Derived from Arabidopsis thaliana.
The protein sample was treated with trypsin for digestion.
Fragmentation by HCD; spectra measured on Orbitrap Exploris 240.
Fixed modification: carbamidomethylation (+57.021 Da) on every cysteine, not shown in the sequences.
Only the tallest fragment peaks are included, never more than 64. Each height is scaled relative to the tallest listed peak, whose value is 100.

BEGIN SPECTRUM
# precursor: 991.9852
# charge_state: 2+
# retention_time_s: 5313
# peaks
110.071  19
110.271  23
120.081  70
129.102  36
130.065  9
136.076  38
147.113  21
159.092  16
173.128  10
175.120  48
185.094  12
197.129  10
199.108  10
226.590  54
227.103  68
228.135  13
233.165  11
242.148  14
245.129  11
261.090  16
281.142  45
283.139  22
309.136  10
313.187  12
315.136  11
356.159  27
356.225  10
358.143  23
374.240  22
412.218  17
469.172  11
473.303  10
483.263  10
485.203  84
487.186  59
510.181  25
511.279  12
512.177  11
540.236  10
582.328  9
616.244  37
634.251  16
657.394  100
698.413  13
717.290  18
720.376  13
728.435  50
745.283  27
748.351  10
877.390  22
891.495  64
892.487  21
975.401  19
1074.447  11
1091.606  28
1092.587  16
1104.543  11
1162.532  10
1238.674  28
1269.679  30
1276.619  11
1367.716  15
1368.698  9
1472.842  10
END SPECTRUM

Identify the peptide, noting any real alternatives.
[-17.0265]-QFPEMEFTVYAPSVQVK (high)

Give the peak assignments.
y1+ 147.113, y3+ 374.240, y4+ 473.303, y6+ 657.394, y7+ 728.435, y8+ 891.495, y10+ 1091.606, y11+ 1238.674, y12+ 1367.716, b3+ 356.159, b4+ 485.203, b5+ 616.244, b6+ 745.283, y1-H2O+ 129.102, b8-H2O+ 975.401, b9-H2O+ 1074.447, a6+ 717.290, int(PS) 185.094, int(PE-CO) 199.108, int(PE) 227.103, int(VQ) 228.135, int(FP) 245.129, int(EM) 261.090, int(PEM) 358.143, int(PSVQ) 412.218, int(PEME) 487.186, int(PEMEF) 634.251, Imm-F 120.081, Imm-Y 136.076

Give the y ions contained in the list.
y1, y3, y4, y6, y7, y8, y10, y11 and y12.

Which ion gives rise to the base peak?
The signal at m/z 657.394 is annotated y6+: the last 6 residues (PSVQVK), charge 1+.

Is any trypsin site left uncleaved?
Count: 0.

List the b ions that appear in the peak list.
b3, b4, b5 and b6.